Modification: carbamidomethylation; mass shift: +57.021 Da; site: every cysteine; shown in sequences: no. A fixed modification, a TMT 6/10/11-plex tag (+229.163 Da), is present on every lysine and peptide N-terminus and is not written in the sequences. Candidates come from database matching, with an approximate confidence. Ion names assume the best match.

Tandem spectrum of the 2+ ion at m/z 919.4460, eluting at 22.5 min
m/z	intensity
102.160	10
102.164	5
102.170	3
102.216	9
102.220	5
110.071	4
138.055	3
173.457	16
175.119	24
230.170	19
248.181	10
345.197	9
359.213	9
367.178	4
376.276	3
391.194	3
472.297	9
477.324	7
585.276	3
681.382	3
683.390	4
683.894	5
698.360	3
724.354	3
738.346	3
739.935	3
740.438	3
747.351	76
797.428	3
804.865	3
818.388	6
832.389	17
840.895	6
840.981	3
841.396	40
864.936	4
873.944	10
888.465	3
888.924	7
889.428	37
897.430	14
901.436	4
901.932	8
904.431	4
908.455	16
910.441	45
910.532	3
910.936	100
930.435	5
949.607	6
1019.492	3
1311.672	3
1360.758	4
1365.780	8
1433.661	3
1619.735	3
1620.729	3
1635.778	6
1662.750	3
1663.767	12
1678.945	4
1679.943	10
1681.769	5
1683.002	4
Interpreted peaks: 175.119 = y1 | 391.194 = y3 | 585.276 = y5 | 698.360 = y6 | 797.428 = y7 | 1311.672 = y12 | 367.178 = b1 | 724.354 = b11(2+) | 1663.767 = b13 | 832.389 = b13(2+) | 1635.778 = a13 | 910.441 = p-H2O(2+) | 910.936 = p-NH3(2+) | 110.071 = Imm-H | 230.170 = intact tag
Hits: {"DCGATWVVLGHSER with a sodium ion in place of a proton (+21.982 Da) (unlocalised)": "35%"}

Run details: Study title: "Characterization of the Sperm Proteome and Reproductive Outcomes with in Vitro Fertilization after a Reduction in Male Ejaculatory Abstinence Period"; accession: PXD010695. Derived from Homo sapiens. Sample details: material: sperm from semen; clinical group: normal. The protein sample was treated with trypsin for digestion. Tandem mass spectra were obtained on Orbitrap Fusion by means of HCD fragmentation.